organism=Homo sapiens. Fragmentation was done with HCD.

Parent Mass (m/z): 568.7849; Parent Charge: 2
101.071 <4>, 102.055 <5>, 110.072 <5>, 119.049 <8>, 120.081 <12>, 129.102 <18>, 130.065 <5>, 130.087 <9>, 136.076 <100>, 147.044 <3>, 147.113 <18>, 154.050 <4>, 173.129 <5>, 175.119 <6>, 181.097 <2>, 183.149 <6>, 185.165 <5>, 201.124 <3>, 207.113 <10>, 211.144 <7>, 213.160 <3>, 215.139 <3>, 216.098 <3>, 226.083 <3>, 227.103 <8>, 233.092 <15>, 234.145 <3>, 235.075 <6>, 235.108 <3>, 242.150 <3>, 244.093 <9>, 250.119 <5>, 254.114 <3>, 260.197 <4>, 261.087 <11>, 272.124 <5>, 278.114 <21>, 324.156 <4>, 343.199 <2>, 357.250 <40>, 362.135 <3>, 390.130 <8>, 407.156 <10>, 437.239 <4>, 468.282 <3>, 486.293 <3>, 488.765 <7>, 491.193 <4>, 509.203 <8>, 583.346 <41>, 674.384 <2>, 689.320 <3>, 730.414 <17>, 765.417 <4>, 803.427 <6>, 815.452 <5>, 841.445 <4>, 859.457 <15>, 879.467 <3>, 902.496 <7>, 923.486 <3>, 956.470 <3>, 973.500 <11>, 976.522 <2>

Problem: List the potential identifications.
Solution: YNEFPEPIK
Certainty: 99%

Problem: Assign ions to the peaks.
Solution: [(102.055, "immonium E"), (120.081, "immonium F"), (129.102, "y1-H2O"), (130.087, "y1-NH3"), (136.076, "immonium Y"), (147.113, "y1"), (183.149, "internal PI-CO"), (211.144, "internal PI"), (216.098, "internal NE-CO"), (226.083, "internal NE-H2O"), (227.103, "internal PE"), (244.093, "internal NE"), (250.119, "a2"), (260.197, "y2"), (261.087, "b2-NH3"), (278.114, "b2"), (324.156, "internal PEP"), (357.250, "y3"), (390.130, "b3-NH3"), (407.156, "b3"), (437.239, "internal PEPI"), (468.282, "y4-H2O"), (486.293, "y4"), (583.346, "y5"), (730.414, "y6"), (841.445, "y7-H2O"), (859.457, "y7"), (956.470, "y8-NH3"), (973.500, "y8")]

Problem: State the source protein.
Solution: Ras-related protein Rab-7a (RAB7A, P51149), residues 183 to 191.

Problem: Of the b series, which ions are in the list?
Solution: b2 and b3.